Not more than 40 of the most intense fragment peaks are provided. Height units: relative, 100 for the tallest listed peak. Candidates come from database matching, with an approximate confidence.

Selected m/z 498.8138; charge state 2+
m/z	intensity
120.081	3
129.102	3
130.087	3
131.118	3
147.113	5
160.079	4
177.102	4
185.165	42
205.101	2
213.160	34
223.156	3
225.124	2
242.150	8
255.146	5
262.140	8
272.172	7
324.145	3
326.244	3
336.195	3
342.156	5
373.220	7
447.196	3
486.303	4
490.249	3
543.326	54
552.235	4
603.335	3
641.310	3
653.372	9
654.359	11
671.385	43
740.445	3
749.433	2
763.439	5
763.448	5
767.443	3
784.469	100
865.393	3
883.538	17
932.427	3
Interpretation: IVLQGLTPR
Assignment confidence: firm
PTMs: none; Theoretical neutral mass: 995.6128 Da; Precursor mass error: +0.3 ppm; Share of listed intensity explained: 80%; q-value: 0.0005; Source protein: Isoleucine--tRNA ligase, cytoplasmic (LOC113503469, A0A7E5WKN8); Protein positions: 1075-1083; Order not fixed by the main ion series: P8-R9
Labelled peaks:
120.081	3	n/a
129.102	3	n/a
130.087	3	n/a
131.118	3	n/a
147.113	5	n/a
160.079	4	n/a
177.102	4	n/a
185.165	42	a2
205.101	2	n/a
213.160	34	b2
223.156	3	n/a
225.124	2	n/a
242.150	8	int(LQ)
255.146	5	y2-NH3
262.140	8	n/a
272.172	7	y2
324.145	3	n/a
326.244	3	b3
336.195	3	y6(2+)
342.156	5	n/a
373.220	7	y3
447.196	3	n/a
486.303	4	y4
490.249	3	n/a
543.326	54	y5
552.235	4	n/a
603.335	3	n/a
641.310	3	n/a
653.372	9	y6-H2O
654.359	11	y6-NH3
671.385	43	y6
740.445	3	n/a
749.433	2	n/a
763.439	5	n/a
763.448	5	n/a
767.443	3	y7-NH3
784.469	100	y7
865.393	3	n/a
883.538	17	y8
932.427	3	n/a

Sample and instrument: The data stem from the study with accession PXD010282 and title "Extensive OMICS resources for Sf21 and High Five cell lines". The study's record names Spodoptera frugiperda and Trichoplusia ni. Sample conditions: strain: High Five; material: cells; extract: tryptic peptides, high pH reversed-phase prefractionated; method: MaxQuant Andromeda peak list, HCD FTMS. Proteolysis: trypsin. Peaks come from MaxQuant's processed lists, in which most multiply charged fragments are given as 1+.